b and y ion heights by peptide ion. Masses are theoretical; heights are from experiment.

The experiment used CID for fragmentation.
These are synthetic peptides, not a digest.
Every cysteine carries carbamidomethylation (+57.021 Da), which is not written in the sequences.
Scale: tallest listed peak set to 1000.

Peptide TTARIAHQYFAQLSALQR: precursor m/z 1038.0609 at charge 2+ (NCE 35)
430.241  400 (b4)
487.299  100 (y4)
521.775  100 (b9(2+))
543.325  200 (b5)
574.331  400 (y5)
595.309  100 (b10(2+))
614.362  400 (b6)
630.828  200 (b11(2+))
687.415  400 (y6)
694.857  700 (b12(2+))
731.383  200 (y12(2+))
751.421  1000 (b7)
794.915  200 (b14(2+))
815.473  500 (y7)
823.444  100 (y14(2+))
830.434  100 (b15(2+))
879.480  600 (b8)
886.510  700 (y8)
901.495  300 (y15(2+))
937.013  500 (y16(2+))
951.005  500 (b17(2+))
987.537  400 (y17(2+))
1033.579  200 (y9)
1042.543  100 (b9)
1189.611  400 (b10)
1196.642  1000 (y10)
1260.648  500 (b11)
1324.701  800 (y11)
1388.707  500 (b12)
1461.760  1000 (y12)
1501.791  400 (b13)
1532.797  700 (y13)
1645.881  500 (y14)
1659.860  100 (b15)
1772.944  200 (b16)
1873.019  100 (y16)
1901.003  700 (b17)

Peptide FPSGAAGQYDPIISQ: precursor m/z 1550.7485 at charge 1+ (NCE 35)
557.329  50 (y5)
672.356  20 (y6)
716.336  60 (b8)
835.420  20 (y7)
879.400  70 (b9)
963.478  10 (y8)
994.427  1000 (b10)
1020.500  40 (y9)
1091.479  30 (b11)
1162.574  10 (y11)
1204.563  270 (b12)
1219.595  50 (y12)
1306.627  50 (y13)
1317.647  550 (b13)
1403.680  40 (y14)
1404.679  230 (b14)

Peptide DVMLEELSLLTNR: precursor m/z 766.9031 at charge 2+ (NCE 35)
289.162  70 (y2)
346.143  70 (b3)
390.210  450 (y3)
408.751  10 (y7(2+))
459.227  70 (b4)
473.272  10 (y8(2+))
503.294  650 (y4)
588.270  110 (b5)
594.335  30 (y10(2+))
616.378  1000 (y5)
659.855  220 (y11(2+))
703.410  670 (y6)
709.390  20 (y12(2+))
717.312  200 (b6)
816.494  230 (y7)
830.396  500 (b7)
917.428  790 (b8)
945.536  210 (y8)
1030.513  490 (b9)
1074.579  240 (y9)
1143.597  460 (b10)
1187.663  100 (y10)
1244.644  130 (b11)
1318.703  20 (y11)
1358.687  20 (b12)

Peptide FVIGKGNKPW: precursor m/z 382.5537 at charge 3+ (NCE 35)
247.144  120 (b2)
365.206  20 (y6(2+))
393.716  50 (y7(2+))
450.259  1000 (y8(2+))
499.793  50 (y9(2+))

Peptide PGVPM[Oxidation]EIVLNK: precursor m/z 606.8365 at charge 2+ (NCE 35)
254.150  200 (b3)
261.156  50 (y2)
374.240  100 (y3)
473.308  80 (y4)
480.265  480 (y8(2+))
498.238  30 (b5)
529.799  70 (y9(2+))
586.392  50 (y5)
627.281  40 (b6)
715.435  30 (y6)
740.365  90 (b7)
839.433  130 (b8)
862.470  20 (y7)
952.517  110 (b9)
959.523  1000 (y8)
1058.591  20 (y9)
1066.560  60 (b10)
1115.613  30 (y10)

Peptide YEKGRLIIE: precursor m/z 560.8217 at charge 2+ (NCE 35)
261.145  230 (y2)
293.113  210 (b2)
374.229  50 (y3)
414.769  730 (y7(2+))
421.208  20 (b3)
430.753  360 (b7(2+))
478.230  100 (b4)
479.290  120 (y8(2+))
487.313  1000 (y4)
634.331  40 (b5)
643.414  40 (y5)
700.435  580 (y6)
747.415  80 (b6)
828.530  480 (y7)
860.499  500 (b7)
957.573  30 (y8)
973.583  150 (b8)

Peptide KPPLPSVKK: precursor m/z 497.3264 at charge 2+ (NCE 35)
147.113  30 (y1)
226.155  50 (b2)
275.208  10 (y2)
374.276  10 (y3)
384.753  30 (y7(2+))
424.274  150 (b8(2+))
433.279  1000 (y8(2+))
436.292  30 (b4)
461.308  10 (y4)
558.361  50 (y5)
671.445  30 (y6)
719.445  110 (b7)
768.498  250 (y7)
847.540  170 (b8)
865.551  220 (y8)

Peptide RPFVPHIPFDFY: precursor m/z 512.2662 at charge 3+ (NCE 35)
182.081  70 (y1)
329.150  20 (y2)
500.298  20 (b4)
546.311  30 (b9(2+))
603.825  80 (b10(2+))
677.359  1000 (b11(2+))

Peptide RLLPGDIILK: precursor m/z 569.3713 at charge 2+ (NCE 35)
260.197  280 (y2)
270.192  20 (b2)
326.692  20 (b6(2+))
373.281  70 (y3)
383.277  170 (b3)
434.779  10 (y8(2+))
439.777  70 (b8(2+))
480.329  20 (b4)
486.365  590 (y4)
496.319  40 (b9(2+))
537.351  10 (b5)
652.378  970 (b6)
755.466  100 (y7)
765.462  630 (b7)
868.550  30 (y8)
878.546  1000 (b8)
981.634  40 (y9)
991.630  540 (b9)

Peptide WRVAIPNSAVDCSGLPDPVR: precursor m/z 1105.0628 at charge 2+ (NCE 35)
343.188  30 (b2)
371.240  700 (y3)
442.256  10 (b3)
513.293  20 (b4)
583.320  40 (y5)
626.377  80 (b5)
696.404  30 (y6)
743.851  90 (y14(2+))
753.425  30 (y7)
792.378  10 (y15(2+))
837.473  30 (b7)
840.457  20 (y8)
848.920  20 (y16(2+))
862.433  10 (b16(2+))
919.946  20 (b17(2+))
924.505  20 (b8)
968.473  10 (b18(2+))
995.542  30 (b9)
1000.488  990 (y9)
1018.007  20 (b19(2+))
1094.611  30 (b10)
1115.515  40 (y10)
1209.637  1000 (b11)
1214.583  20 (y11)
1285.620  40 (y12)
1369.668  10 (b12)
1372.653  30 (y13)
1456.700  10 (b13)
1513.722  30 (b14)
1583.748  230 (y15)
1626.806  50 (b15)
1696.832  10 (y16)
1767.869  30 (y17)
1838.885  980 (b17)
1866.938  20 (y18)

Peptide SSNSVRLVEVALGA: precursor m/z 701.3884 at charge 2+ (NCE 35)
260.160  50 (y3)
331.198  110 (y4)
376.146  20 (b4)
422.238  10 (b8(2+))
430.266  40 (y5)
475.215  20 (b5)
486.759  30 (b9(2+))
513.819  30 (y10(2+))
536.293  170 (b10(2+))
557.335  100 (y11(2+))
559.309  130 (y6)
571.812  660 (b11(2+))
614.356  130 (y12(2+))
628.354  1000 (b12(2+))
631.316  50 (b6)
656.865  960 (b13(2+))
657.872  660 (y13(2+))
658.377  90 (y7)
744.400  60 (b7)
771.461  20 (y8)
843.468  190 (b8)
927.562  50 (y9)
972.511  120 (b9)
1026.631  20 (y10)
1071.579  360 (b10)
1113.663  10 (y11)
1142.616  260 (b11)

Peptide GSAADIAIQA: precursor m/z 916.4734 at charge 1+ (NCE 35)
402.162  40 (b5)
515.246  150 (b6)
586.283  340 (b7)
630.346  10 (y6)
699.367  1000 (b8)
701.383  20 (y7)
772.420  10 (y8)
827.426  670 (b9)
859.452  10 (y9)

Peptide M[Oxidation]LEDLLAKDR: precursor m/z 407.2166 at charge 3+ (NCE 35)
245.143  48 (y4(2+))
261.127  95 (b2)
301.685  95 (y5(2+))
358.227  524 (y6(2+))
390.169  48 (b3)
415.740  190 (y7(2+))
480.261  1000 (y8(2+))
489.278  143 (y4)
505.196  95 (b4)
523.265  48 (b9(2+))
536.803  381 (y9(2+))